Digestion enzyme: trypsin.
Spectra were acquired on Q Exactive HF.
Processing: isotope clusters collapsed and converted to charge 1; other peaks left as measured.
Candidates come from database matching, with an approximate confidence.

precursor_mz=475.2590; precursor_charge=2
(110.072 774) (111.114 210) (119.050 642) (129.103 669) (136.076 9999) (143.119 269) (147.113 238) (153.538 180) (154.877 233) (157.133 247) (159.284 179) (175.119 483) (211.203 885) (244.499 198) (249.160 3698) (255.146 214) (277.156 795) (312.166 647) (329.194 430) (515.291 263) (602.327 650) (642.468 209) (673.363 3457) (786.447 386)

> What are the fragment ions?
y1 +R at 175.119, y3 +GP at 329.194, y5 +SV at 515.291, y6 +S at 602.327, y7 +A at 673.363, y8 +L at 786.447, b2 +YL at 277.156, y2-NH3 at 255.146, y3-NH3 at 312.166, a2 at 249.160, Imm-Y at 136.076

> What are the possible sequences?
YLASSVGPR - 99%

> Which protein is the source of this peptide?
Enoyl-[acyl-carrier-protein] reductase [NADH] (fabI1, Q0K919), residues 172 to 180.